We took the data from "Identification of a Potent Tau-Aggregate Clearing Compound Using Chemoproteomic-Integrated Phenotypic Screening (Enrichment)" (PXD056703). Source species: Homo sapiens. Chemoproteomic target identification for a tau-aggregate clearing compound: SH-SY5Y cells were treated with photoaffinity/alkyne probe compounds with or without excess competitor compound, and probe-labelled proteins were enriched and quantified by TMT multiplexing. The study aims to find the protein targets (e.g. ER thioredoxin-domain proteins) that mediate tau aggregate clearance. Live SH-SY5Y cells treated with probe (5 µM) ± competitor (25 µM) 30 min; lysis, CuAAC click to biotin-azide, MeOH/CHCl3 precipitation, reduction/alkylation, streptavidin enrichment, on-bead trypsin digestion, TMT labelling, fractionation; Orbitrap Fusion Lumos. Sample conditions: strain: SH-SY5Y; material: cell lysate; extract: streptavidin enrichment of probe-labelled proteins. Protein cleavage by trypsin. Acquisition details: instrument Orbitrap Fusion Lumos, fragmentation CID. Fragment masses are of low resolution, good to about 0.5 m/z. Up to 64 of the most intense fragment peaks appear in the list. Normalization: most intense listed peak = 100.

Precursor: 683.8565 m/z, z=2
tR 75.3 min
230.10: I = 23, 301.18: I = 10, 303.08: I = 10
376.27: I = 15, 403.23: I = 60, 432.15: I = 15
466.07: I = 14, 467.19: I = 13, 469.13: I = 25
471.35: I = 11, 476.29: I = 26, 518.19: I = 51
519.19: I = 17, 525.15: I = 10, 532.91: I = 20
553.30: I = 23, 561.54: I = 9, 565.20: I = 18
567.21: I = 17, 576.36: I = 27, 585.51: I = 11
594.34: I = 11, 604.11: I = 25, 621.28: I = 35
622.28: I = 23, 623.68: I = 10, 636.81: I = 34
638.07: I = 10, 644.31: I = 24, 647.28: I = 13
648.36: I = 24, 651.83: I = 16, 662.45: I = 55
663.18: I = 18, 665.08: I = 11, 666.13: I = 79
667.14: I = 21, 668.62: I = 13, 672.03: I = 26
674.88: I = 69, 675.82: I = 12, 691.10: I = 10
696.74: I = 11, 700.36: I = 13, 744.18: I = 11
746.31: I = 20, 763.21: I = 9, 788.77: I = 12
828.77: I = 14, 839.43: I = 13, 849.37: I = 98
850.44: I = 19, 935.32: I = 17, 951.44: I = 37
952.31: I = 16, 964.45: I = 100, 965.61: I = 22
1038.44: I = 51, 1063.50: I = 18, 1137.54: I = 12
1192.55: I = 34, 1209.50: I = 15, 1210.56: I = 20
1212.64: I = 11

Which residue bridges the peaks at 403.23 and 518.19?
For a gap of 114.96, the match is aspartate (D), with residue mass 115.03.

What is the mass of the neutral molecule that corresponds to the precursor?
The neutral mass is 1365.698 Da, from (m/z − 1.00728) × 2.

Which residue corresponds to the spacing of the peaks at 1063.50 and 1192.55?
The difference is 129.05, which corresponds to glutamate (E), residue mass 129.04.

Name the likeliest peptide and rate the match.
[TMT6plex]-VYEIDDVER
Conf.: almost certain, 98%

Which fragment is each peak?
a1 (301.18), y3 (403.23), y4 (518.19), y4 isotope (519.19), b3 (621.28), precursor-H2O++ (674.88), y6 (746.31), b5 (849.37), b5 isotope (850.44), b6 (964.45), b6 isotope (965.61), y8 (1038.44), b7 (1063.50), b8 (1192.55)

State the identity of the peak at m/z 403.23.
Assignment for m/z 403.23: y3, i.e. the last 3 residues (VER), charge 1+.

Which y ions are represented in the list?
y3, y4, y6 and y8.